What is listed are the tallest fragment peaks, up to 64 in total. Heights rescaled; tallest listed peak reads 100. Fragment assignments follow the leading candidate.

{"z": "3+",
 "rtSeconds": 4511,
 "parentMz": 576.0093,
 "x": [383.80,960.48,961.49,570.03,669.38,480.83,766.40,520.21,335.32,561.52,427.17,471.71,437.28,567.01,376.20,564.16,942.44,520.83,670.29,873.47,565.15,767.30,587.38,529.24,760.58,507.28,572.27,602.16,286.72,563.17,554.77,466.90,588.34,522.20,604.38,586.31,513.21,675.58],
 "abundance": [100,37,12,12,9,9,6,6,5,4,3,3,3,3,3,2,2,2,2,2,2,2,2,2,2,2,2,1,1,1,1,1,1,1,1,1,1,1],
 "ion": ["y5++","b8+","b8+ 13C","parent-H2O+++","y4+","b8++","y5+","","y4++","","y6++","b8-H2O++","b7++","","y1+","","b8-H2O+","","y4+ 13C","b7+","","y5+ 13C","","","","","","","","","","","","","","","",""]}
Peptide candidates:
1) [TMT6plex]-VLSASDASPPPVK[TMT6plex], probability 99%
PTMs: a TMT 6/10/11-plex tag on the N-terminus and a TMT 6/10/11-plex tag on K13
Molecular formula: C72[13C]8H134N16[15N]2O23
Monoisotopic mass: 1725.0078 Da
Error: -1.0 ppm
Intensity explained: 84%
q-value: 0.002
Source protein: Basement membrane-specific heparan sulfate proteoglycan core protein (HSPG2, P98160)
Taxon: Homo sapiens
Cleavage: one end was not made by the enzyme
Residues whose order the peaks leave open: V1-A7, P10-V12

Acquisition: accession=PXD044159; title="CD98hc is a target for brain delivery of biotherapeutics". This one is from Homo sapiens. Digestion of the proteins employed trypsin. The measurements used Orbitrap Fusion as the mass spectrometer and CID for fragmentation. Fragment tolerance: 0.5 m/z.